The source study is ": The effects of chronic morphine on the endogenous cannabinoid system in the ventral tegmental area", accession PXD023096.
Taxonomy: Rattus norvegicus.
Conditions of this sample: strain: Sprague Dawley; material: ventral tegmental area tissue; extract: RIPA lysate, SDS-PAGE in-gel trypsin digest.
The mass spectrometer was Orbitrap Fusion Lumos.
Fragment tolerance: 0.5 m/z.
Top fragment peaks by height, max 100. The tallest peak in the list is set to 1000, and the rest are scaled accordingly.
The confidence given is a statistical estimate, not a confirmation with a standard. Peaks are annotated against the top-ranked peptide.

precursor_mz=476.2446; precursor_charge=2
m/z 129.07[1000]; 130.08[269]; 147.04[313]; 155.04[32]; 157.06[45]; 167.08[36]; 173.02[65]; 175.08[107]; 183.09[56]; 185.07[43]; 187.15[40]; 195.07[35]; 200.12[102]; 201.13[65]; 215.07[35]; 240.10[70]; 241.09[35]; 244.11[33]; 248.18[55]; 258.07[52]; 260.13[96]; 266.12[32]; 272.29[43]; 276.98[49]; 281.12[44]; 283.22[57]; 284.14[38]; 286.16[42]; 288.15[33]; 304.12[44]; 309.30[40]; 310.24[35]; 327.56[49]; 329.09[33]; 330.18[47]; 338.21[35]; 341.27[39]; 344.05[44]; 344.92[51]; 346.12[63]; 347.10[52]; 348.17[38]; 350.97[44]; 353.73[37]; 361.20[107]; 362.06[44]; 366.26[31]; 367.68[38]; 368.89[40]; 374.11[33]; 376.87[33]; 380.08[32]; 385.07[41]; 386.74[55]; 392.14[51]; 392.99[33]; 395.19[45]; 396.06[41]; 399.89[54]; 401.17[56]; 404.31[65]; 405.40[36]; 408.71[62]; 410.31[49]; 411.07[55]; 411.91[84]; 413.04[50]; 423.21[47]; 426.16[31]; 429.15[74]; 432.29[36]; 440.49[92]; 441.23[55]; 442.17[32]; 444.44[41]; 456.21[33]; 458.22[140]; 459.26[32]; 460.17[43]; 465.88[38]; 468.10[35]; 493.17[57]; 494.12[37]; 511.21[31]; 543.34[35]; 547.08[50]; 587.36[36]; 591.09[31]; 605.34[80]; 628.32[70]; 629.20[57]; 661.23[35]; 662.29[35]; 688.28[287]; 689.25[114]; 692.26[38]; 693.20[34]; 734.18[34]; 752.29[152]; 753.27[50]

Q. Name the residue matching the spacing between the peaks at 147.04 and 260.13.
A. A difference of 113.09 is observed; it matches leucine or isoleucine (L/I), residue mass 113.08.

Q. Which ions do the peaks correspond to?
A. [(129.07, "y1-18"), (147.04, "y1"), (752.29, "y6"), (458.22, "y4-18 or b4-18"), (361.20, "y3"), (200.12, "b2"), (260.13, "y2"), (605.34, "y5"), (183.09, "b2-17"), (753.27, "y6 M+1"), (330.18, "b3-17"), (692.26, "b6"), (329.09, "b3-18")]

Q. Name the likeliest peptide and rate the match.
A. AKM[Oxidation]EDTLK (0.99)